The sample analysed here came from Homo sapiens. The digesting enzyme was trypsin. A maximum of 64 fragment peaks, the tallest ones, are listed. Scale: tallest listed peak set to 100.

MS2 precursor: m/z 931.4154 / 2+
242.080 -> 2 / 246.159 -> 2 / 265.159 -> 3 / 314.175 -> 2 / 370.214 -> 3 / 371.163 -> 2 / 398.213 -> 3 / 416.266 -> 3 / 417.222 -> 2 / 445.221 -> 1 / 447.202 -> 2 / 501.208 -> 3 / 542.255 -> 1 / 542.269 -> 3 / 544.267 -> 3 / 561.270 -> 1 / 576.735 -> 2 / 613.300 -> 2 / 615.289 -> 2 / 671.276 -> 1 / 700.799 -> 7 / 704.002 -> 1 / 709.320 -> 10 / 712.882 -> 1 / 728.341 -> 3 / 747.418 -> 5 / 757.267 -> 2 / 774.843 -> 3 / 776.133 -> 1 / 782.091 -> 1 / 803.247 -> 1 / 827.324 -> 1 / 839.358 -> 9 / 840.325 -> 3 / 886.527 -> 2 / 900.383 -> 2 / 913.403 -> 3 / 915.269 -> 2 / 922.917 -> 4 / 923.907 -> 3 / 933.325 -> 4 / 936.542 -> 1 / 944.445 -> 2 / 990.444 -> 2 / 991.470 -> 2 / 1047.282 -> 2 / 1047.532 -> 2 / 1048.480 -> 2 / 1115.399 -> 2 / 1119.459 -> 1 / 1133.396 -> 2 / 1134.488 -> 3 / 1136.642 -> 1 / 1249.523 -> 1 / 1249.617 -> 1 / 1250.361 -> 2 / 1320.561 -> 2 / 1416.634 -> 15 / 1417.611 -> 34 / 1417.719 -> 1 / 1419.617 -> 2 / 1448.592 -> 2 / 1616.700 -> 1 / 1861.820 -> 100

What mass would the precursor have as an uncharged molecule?
(m/z − 1.00728) × 2 = 1860.816 Da.

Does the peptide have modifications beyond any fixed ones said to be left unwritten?
Yes. Modification list: phosphorylation on Y10.

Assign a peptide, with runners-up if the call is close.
{"LAEMPADSGY[Phospho]PAYLGAR": "secure"}

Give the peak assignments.
246.159 is y2, 314.175 is b3, 416.266 is y4, 417.222 is a4, 445.221 is b4, 542.269 is b5, 613.300 is b6, 700.799 is y13-NH3(2+), 709.320 is y13(2+), 728.341 is b7, 747.418 is y7, 774.843 is y14(2+), 839.358 is y15(2+), 922.917 is parent-NH3(2+), 990.444 is y8, 1115.399 is b10, 1134.488 is y10, 1249.523 is y11, 1320.561 is y12, 1417.611 is y13, 1616.700 is b15, 1861.820 is parent